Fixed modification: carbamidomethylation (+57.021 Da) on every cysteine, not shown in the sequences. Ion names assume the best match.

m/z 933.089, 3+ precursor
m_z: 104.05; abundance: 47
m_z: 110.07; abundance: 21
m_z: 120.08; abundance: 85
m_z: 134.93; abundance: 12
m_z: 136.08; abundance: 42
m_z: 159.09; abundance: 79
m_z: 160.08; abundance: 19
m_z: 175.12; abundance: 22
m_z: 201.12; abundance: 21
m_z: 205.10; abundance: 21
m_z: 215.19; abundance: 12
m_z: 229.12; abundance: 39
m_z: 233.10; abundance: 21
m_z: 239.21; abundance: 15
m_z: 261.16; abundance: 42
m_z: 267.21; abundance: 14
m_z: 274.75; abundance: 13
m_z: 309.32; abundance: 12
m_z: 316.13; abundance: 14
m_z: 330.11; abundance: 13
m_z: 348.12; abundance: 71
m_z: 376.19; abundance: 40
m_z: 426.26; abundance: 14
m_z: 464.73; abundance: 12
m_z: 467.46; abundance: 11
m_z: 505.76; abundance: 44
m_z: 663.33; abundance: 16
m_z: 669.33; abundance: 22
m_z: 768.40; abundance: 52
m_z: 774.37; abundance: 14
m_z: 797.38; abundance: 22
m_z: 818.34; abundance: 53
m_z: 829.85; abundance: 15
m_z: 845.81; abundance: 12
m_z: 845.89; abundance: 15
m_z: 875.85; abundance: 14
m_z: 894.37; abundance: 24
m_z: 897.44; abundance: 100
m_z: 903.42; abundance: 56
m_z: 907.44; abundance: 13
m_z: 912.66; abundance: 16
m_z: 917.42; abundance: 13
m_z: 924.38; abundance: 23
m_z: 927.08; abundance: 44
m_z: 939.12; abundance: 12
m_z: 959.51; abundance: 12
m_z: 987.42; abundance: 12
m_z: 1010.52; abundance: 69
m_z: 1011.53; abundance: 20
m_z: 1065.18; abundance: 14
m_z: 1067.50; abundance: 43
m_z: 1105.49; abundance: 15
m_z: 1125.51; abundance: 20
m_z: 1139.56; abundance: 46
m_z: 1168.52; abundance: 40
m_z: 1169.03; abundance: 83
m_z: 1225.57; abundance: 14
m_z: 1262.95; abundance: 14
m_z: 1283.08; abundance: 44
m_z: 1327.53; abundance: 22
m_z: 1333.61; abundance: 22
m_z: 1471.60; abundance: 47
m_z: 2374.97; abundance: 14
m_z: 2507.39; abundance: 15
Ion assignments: 175.12 = y1+, 669.33 = y5+, 768.40 = y6+, 897.44 = y7+, 1010.52 = y8+, 505.76 = y8++, 1139.56 = y9+, 663.33 = y10++, 1169.03 = y19++, 1225.57 = y20++, 1283.08 = y21++, 1333.61 = y22++, 233.10 = b2+, 348.12 = b3+, 829.85 = b14++, 894.37 = b15++, 376.19 = y6-NH3++, 330.11 = b3-H2O+, 205.10 = a2+, 927.08 = precursor-H2O+++, 201.12 = LS internal, 229.12 = DL internal, 316.13 = WE internal, 104.05 = imm. M, 110.07 = imm. H, 159.09 = imm. W
Putative IDs:
* MTDLSDN[+0.9840]PIHESMWELEVEDLHR: 99%
Explained intensity: 54%
Backbone bonds with an ion: 11 of 22
Species: Homo sapiens

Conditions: Species sampled: Homo sapiens. Sample details: material: cells; strain: 143B.TK- and its rho0 derivative (mixed); method: SILAC labelling, Q Exactive; silac mix: rho0 cells versus parental 143B.TK- cells; fraction: pH 4. Peptides were generated by digestion with trypsin. Fragmentation was carried out by HCD.